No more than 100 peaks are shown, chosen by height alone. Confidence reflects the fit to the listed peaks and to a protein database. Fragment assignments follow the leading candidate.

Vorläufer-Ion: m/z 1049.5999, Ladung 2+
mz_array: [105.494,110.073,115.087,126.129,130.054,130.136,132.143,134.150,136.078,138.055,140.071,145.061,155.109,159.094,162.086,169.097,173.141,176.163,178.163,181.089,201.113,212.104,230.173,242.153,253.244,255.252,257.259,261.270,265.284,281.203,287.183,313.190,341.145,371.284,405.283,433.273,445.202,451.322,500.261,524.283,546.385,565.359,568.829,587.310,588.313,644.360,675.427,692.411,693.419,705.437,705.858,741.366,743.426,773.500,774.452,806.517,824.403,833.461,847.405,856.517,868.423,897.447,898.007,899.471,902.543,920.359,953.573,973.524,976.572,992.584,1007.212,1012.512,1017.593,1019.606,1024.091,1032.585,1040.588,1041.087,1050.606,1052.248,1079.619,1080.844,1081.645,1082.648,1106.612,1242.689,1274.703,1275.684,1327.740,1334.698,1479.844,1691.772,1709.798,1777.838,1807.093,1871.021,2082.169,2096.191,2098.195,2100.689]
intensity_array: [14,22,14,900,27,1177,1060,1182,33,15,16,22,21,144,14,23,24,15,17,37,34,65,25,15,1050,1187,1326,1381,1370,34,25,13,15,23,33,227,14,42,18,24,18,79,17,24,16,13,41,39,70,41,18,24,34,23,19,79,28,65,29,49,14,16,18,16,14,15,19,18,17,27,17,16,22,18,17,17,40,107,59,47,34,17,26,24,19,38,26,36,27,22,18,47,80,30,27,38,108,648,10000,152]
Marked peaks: y1 +K[+304.2071] at 451.32 | y2 +N at 565.36 | y3 +Q at 693.42 | y4 +I at 806.52 | y5 +W at 992.58 | y6 +S at 1079.62 | y7 +Y at 1242.69 | y11²⁺ at 833.46 | b1 +[+304.2071]-Q at 433.27 | b3 +PN at 644.36 | b4 +V at 743.43 | b5 +I at 856.52 | b7 +YS at 1106.61 | b8-H2O at 1274.70 | b8-NH3 at 1275.68 | a1 at 405.28 | prec-H2O²⁺ at 1040.59 | prec-NH3²⁺ at 1041.09 | prec at 2098.20 | imm. Y at 136.08 | imm. W at 159.09 | reporter ion at 126.13 | reporter ion at 130.14 | reporter ion at 132.14 | reporter ion at 134.15
Call: [+304.2071]-QPNVIYSWIQNK[+304.2071]
Probability: 60%
Measured neutral mass: 2097.185 Da

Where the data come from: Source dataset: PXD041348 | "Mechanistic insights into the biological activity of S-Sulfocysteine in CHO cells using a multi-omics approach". This sample is of Cricetulus griseus origin. Conditions of this sample: run type: fraction series; strain: CHO-K1 GS; material: cells; extract: tryptic peptides, high pH reversed-phase fraction; fraction: fraction 4. The digesting enzyme was trypsin. The instrument was timsTOF Pro.